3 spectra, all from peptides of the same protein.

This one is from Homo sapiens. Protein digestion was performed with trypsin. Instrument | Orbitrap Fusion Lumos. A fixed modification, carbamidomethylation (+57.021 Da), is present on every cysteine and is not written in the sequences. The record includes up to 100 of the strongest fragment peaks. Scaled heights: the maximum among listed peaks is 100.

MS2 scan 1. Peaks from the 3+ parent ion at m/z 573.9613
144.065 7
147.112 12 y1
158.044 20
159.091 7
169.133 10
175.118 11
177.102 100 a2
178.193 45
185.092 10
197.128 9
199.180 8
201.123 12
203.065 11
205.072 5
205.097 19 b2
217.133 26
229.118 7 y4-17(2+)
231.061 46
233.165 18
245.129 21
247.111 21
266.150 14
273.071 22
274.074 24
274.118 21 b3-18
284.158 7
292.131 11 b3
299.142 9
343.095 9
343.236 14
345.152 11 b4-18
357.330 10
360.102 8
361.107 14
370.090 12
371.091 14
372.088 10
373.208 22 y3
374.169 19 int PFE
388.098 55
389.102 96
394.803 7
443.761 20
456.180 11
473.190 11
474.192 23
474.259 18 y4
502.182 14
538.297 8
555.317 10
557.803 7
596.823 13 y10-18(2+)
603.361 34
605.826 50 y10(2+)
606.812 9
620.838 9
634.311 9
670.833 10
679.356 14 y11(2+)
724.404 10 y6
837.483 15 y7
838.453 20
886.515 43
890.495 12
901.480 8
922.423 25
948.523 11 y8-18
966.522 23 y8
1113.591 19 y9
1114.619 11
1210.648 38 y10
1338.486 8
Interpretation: GFSAFPFELLHTPEK (secure, 99%)

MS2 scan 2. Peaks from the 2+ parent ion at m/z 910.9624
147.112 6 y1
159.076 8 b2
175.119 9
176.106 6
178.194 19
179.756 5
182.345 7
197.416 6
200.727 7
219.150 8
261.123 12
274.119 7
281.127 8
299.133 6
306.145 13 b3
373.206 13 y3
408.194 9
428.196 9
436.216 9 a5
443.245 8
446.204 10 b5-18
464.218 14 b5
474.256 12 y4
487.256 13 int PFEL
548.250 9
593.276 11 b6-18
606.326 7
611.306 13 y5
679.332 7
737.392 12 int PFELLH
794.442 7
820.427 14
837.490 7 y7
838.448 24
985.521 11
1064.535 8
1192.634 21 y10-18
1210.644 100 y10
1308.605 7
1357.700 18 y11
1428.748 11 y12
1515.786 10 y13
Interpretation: TGFSAFPFELLHTPEK (secure, 99%)

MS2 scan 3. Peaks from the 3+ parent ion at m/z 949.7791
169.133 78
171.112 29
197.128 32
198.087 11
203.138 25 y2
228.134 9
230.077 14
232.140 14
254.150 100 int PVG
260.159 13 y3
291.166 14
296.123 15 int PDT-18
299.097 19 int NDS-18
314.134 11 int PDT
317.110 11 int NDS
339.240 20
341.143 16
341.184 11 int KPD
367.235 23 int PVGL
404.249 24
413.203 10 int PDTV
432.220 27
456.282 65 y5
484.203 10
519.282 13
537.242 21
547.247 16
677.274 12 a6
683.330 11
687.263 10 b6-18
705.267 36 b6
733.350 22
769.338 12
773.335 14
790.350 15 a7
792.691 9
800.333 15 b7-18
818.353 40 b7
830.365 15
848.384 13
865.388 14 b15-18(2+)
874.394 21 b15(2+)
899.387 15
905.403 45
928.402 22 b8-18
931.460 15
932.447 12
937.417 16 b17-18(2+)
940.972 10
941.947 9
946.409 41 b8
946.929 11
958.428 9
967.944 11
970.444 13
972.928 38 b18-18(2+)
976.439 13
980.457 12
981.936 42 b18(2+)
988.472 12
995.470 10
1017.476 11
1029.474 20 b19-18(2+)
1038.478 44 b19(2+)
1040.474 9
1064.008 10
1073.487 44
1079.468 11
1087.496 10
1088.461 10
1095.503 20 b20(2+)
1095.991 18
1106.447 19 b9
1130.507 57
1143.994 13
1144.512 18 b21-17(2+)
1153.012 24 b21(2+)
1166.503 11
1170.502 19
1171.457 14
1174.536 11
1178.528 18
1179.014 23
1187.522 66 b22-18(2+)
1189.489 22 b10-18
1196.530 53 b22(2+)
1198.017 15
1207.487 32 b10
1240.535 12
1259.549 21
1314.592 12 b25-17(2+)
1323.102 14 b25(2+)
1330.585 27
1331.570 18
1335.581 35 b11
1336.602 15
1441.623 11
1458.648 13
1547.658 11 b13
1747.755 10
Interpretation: ESGYMHIQCTKPDTVGSALNDSPVGLA (secure, 99%)

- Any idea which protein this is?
  Epoxide hydrolase 1 (EPHX1, P07099).

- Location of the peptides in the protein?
  ESGYMHIQCTKPDTVGSALNDSPVGLA (296-322), TGFSAFPFELLHTPEK (396-411), GFSAFPFELLHTPEK (397-411).

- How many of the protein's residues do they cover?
  9% of the protein: 43 of 455 residues.